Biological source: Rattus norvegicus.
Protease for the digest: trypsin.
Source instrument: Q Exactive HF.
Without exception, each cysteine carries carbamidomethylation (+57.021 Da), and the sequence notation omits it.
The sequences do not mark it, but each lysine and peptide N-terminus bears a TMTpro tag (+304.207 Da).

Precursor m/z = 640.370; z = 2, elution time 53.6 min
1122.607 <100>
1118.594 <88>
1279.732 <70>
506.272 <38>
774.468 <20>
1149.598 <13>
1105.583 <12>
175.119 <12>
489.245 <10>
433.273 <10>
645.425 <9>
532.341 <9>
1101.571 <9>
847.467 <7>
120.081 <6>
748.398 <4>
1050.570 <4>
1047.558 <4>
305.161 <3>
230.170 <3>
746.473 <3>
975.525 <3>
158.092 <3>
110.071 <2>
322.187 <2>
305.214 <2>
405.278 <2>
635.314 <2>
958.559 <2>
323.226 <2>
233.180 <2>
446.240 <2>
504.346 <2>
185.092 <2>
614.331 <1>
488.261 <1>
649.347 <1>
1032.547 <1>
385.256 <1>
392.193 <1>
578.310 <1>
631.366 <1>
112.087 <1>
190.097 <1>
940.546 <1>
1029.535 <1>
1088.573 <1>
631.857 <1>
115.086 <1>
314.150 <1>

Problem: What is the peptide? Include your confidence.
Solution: QVLEPSFR, 0.99

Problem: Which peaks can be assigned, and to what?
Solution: 112.087 (imm. R-NH3) | 120.081 (imm. F) | 158.092 (y1-NH3) | 175.119 (y1) | 305.161 (y2-NH3) | 305.214 (whole tag) | 322.187 (y2) | 392.193 (y3-NH3) | 405.278 (a1) | 433.273 (b1) | 488.261 (y4-H2O) | 489.245 (y4-NH3) | 504.346 (a2) | 506.272 (y4) | 532.341 (b2) | 631.366 (p-H2O 2+) | 631.857 (p-NH3 2+) | 635.314 (y5) | 645.425 (b3) | 746.473 (a4) | 748.398 (y6) | 774.468 (b4) | 847.467 (y7) | 940.546 (b6-H2O) | 958.559 (b6) | 1279.732 (p)

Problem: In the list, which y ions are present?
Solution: y1, y2, y4, y5, y6 and y7.

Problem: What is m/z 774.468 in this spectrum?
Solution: The signal at m/z 774.468 is annotated b4: the first 4 residues (QVLE), charge 1+.